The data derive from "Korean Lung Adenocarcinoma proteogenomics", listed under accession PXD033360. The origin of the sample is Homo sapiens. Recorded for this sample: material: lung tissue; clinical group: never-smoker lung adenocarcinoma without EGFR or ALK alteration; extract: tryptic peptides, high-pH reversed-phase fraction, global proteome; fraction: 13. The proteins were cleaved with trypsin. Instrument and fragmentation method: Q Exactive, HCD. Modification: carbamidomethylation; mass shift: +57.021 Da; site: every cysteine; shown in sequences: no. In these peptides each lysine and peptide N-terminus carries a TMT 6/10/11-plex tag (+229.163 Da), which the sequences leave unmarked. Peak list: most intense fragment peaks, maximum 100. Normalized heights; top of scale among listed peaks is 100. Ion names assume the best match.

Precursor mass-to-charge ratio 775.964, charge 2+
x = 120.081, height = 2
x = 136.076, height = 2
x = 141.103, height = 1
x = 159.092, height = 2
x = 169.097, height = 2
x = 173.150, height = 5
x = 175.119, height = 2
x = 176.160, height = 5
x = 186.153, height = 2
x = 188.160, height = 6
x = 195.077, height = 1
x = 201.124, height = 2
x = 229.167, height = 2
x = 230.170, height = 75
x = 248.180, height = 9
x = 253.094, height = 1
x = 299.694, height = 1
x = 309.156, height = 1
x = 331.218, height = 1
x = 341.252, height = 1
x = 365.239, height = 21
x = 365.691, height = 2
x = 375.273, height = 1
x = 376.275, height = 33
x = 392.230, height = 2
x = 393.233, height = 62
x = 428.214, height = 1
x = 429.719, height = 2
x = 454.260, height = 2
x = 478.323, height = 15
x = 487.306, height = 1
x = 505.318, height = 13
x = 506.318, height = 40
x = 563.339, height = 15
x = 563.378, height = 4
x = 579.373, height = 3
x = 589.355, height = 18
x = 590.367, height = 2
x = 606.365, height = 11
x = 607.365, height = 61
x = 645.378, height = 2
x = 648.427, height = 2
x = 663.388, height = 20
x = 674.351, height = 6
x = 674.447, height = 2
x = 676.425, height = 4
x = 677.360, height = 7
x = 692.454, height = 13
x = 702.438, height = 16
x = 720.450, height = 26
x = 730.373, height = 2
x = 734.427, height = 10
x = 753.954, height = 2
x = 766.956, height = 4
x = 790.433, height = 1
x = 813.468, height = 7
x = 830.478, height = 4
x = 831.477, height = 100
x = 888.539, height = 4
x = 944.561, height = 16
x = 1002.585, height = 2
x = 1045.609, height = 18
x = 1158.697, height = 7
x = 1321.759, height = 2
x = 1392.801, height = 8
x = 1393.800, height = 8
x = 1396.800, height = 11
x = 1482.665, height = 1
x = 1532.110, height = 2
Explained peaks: 136.076: immonium Y | 141.103: int(PA-CO) | 169.097: int(PA) | 230.170: whole tag | 365.239: a1 | 376.275: y1 | 393.233: b1 | 478.323: a2 | 487.306: y2-H2O | 505.318: y2 | 506.318: b2 | 579.373: a3 | 589.355: b3-H2O | 606.365: y3 | 607.365: b3 | 645.378: y4-H2O | 663.388: y4 | 692.454: a4 | 702.438: b4-H2O | 720.450: b4 | 734.427: y5 | 766.956: prec-H2O++ | 813.468: y6-H2O | 831.477: y6 | 888.539: b6 | 944.561: y7 | 1045.609: y8 | 1158.697: y9
Peptide: YITLPAGTEK (0.99)
Formula: C66[13C]8H121N13[15N]2O20
Matched intensity: 81%
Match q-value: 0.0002
Protein match: Rho GTPase-activating protein 4 (ARHGAP4, P98171)
Protein positions: 799-808
Residues the ladder does not order: none